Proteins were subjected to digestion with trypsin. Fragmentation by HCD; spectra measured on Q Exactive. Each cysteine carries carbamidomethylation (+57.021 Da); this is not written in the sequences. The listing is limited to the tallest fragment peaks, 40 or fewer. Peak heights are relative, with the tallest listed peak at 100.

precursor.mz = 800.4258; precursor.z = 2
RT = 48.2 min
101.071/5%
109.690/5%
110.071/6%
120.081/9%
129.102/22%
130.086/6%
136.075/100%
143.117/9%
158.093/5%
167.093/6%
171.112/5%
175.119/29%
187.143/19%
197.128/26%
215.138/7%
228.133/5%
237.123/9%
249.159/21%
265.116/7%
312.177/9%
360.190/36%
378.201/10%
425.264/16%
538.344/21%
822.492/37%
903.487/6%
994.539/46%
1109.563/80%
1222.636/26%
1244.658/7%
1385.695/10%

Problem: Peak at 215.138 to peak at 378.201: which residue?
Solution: The separation is 163.063, consistent with tyrosine (Y) at residue mass 163.063.

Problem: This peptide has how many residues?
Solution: It contains 14 residues.

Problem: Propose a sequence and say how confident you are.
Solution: ITYIDGDNGILLHR
Estimated probability: 0.99

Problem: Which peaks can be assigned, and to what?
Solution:
mz,ion
110.07,imm H
136.08,imm Y
143.12,int. GI-CO
158.09,y1-NH3
171.11,int. GI
175.12,y1
187.14,a2
197.13,b2-H2O
215.14,b2
237.12,int. TY-CO
265.12,int. TY
312.18,y2
360.19,b3-H2O
378.20,b3
425.26,y3
538.34,y4
822.49,y7
994.54,y9
1109.56,y10

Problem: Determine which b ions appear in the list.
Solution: b2 and b3.